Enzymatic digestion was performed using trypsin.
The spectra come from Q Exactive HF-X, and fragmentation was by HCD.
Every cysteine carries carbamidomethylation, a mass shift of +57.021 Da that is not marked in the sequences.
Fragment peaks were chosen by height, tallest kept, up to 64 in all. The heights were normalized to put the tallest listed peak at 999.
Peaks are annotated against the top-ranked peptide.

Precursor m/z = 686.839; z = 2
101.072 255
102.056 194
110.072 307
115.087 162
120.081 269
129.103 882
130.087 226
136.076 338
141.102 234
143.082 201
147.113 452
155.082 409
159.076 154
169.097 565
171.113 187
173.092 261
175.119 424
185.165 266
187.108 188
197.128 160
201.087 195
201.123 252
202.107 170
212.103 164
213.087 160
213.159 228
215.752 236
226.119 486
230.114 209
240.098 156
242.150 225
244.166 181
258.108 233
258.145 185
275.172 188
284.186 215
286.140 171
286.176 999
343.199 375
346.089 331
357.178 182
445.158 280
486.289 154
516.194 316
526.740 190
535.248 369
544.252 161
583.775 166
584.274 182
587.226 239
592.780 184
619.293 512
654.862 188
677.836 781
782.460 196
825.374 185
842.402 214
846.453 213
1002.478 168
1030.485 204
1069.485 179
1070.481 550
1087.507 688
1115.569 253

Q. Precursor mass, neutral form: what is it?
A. Subtract 1.00728 from the m/z and multiply the result by 2: 1371.663 Da.

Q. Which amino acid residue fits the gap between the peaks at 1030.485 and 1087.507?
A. Observed difference: 57.022. Matching residue: glycine (G). Residue mass: 57.021.

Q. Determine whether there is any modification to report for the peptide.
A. None to report.

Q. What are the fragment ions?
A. y3+ = 286.176, parent-H2O++ = 677.836, b10+ = 1087.507, b10-NH3+ = 1070.481, b12-H2O++ = 619.293, internal-GPA = 226.119, y4+ = 343.199, b10-H2O++ = 535.248, a1+ = 101.072, y11+ = 1115.569, b2+ = 258.108, b7+ = 842.402, a2+ = 230.114, b9+ = 1030.485, E immonium = 102.056, y2-H2O+ = 171.113, b7-NH3+ = 825.374, b11++ = 592.780, b6++ = 357.178, b11-NH3++ = 584.274, b10-H2O+ = 1069.485, y10+ = 1002.478, b11-H2O++ = 583.775, b10++ = 544.252, b2-H2O+ = 240.098

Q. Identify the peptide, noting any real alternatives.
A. QELDRAESTGPAV (prob. 99%)

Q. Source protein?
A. Similar to Cytochrome b5 reductase 4 (Esi_0302_0008, D7FWC5), residues 143 to 155.

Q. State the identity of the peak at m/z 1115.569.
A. For m/z 1115.569, the assignment is y11+: the last 11 residues (LDRAESTGPAV), charge 1+.

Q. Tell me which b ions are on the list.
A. b2, b6, b7, b9, b10 and b11.